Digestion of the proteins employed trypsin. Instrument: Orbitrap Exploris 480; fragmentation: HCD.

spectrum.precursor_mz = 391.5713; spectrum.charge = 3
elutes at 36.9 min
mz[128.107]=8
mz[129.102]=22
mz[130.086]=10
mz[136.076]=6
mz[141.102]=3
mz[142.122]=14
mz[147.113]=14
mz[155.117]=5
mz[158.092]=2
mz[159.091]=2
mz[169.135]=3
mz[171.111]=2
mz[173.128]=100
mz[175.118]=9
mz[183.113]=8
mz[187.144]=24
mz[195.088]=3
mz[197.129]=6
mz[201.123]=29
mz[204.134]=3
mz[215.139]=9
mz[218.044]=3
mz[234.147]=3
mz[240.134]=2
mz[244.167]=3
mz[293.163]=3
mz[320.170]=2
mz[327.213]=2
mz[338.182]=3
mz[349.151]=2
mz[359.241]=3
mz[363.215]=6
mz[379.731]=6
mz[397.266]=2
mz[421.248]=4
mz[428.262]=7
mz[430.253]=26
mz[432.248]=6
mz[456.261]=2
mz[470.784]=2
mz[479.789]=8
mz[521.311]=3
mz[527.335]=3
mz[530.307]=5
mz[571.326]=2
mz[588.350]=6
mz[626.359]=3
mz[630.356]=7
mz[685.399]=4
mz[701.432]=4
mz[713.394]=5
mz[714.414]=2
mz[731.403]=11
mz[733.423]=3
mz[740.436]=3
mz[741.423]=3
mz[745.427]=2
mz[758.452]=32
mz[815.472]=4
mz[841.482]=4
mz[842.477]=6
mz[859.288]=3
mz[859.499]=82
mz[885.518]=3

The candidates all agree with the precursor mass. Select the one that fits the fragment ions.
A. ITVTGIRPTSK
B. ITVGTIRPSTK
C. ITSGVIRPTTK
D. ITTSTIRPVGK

Answer A: ITVTGIRPTSK.

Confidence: very strong
Peak identities: y1-H2O 129.10, y1-NH3 130.09, y1 147.11, internal-TV-CO 173.13, internal-TV-H2O 183.11, a2 187.14, b2-H2O 197.13, internal-TV 201.12, b2 215.14, y2 234.15, internal-GIR 327.21, y7 2+ 379.73, y8-H2O 2+ 421.25, internal-TGIR 428.26, y8 2+ 430.25, y4 432.25, y9-H2O 2+ 470.78, y9 2+ 479.79, y10-H2O 2+ 521.31, y10 2+ 530.31, y5-NH3 571.33, y5 588.35, y6 701.43, y7-H2O 740.44, y7-NH3 741.42, y7 758.45, y8-H2O 841.48, y8-NH3 842.48, y8 859.50